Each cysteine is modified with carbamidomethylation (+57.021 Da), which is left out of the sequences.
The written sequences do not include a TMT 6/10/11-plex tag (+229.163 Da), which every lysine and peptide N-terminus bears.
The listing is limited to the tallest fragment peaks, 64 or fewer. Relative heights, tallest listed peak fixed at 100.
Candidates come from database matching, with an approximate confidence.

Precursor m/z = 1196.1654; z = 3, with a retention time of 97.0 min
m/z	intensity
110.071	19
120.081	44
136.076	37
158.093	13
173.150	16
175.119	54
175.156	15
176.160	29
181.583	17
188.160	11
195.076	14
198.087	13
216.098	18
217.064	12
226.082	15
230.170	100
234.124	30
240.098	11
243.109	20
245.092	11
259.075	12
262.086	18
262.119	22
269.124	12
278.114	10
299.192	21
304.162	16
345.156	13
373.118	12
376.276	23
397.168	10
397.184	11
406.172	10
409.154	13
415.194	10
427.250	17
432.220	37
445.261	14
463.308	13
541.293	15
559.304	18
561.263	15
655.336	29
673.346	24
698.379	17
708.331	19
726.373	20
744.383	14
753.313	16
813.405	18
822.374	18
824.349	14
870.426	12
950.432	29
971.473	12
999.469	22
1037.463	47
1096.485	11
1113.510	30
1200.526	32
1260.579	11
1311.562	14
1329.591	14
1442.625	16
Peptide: S(+79.97)QNNASGENFSQM(+15.99)NFYNQYSGANFEQER
Confidence: confident
Elemental formula: C145[13C]4H214N42[15N]O57PS
Monoisotopic mass: 3585.4732 Da
Bond coverage: 13 of 27
Species: Plasmodium falciparum
Precursor neutral mass: 3585.474 Da
Peak assignments: 175.12 [y1], 304.16 [y2], 432.22 [y3], 561.26 [y4], 708.33 [y5], 822.37 [y6], 950.43 [y8], 1037.46 [y9], 1200.53 [y10], 1442.63 [y12], 397.17 [b1], 753.31 [b4], 824.35 [b5], 158.09 [y1-NH3], 415.19 [y3-NH3], 1311.56 [y11-NH3], 427.25 [b2-H3PO4], 541.29 [b3-H3PO4], 655.34 [b4-H3PO4], 726.37 [b5-H3PO4], 813.41 [b6-H3PO4], 870.43 [b7-H3PO4], 999.47 [b8-H3PO4], 1113.51 [b9-H3PO4], 1260.58 [b10-H3PO4], 198.09 [int(SQ-H2O)], 216.10 [int(SQ)], 234.12 [int(NF-CO)], 243.11 [int(QN)], 262.09 [int(M(+15.99)N)], 262.12 [int(NF)], 278.11 [int(YN)], 406.17 [int(YNQ)], 409.15 [int(M(+15.99)NF)], 120.08 [F immonium], 136.08 [Y immonium], 230.17 [intact tag]

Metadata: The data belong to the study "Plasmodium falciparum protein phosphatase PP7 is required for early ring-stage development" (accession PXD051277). Species: Plasmodium falciparum 3D7. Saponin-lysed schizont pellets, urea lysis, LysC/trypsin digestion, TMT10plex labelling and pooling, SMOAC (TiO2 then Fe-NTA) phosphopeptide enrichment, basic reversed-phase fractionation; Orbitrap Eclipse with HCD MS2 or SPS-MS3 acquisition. Protease used: trypsin. The instrument in this experiment was Orbitrap Eclipse; ions were fragmented by HCD.